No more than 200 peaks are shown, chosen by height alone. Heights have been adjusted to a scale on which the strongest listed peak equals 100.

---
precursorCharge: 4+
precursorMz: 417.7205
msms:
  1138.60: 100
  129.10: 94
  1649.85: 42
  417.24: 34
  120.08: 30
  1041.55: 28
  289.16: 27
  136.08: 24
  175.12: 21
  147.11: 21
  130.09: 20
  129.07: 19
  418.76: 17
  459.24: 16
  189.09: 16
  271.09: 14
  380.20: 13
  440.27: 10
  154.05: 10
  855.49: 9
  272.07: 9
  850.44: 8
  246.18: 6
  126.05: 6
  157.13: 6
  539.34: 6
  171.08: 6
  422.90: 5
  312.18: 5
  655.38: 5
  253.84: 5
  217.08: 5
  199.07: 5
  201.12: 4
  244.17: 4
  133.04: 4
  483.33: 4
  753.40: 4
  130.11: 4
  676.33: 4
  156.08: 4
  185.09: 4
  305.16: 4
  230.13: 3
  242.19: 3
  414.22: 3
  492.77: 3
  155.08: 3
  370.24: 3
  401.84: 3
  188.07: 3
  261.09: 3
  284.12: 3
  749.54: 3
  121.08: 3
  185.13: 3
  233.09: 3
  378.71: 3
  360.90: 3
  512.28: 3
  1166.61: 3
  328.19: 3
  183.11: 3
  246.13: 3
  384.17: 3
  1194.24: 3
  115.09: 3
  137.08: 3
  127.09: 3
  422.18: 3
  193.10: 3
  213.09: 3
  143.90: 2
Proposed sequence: QC(+57.02)IKPGEVVRPDNR (confident, 99%)
Precursor mass error: -2.7 ppm; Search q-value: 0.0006; Protein match: WAP domain-containing protein (NEMVEDRAFT_v1g113727, A7SCV5); Species: Nematostella vectensis; Precursor neutral mass: 1666.853 Da; Order not shown by the fragments: Q1-I3, V9-D12
Matched peaks:
- 175.12: y1+
- 289.16: y2+
- 378.71: y6++
- 855.49: y7+
- 492.77: y8++
- 1041.55: y9+
- 1138.60: y10+
- 380.20: y10+++
- 422.90: y11+++
- 271.09: b2-H2O+
- 272.07: b2-NH3+
- 384.17: b3-H2O+
- 305.16: b5-H2O++
- 284.12: internal PGE
- 133.04: immonium C(cam)

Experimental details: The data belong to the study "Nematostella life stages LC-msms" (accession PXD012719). The sample originates from Nematostella vectensis. The proteins had been digested by trypsin. Which instrument? Q Exactive. Peaks come from MaxQuant's processed lists, in which most multiply charged fragments are given as 1+.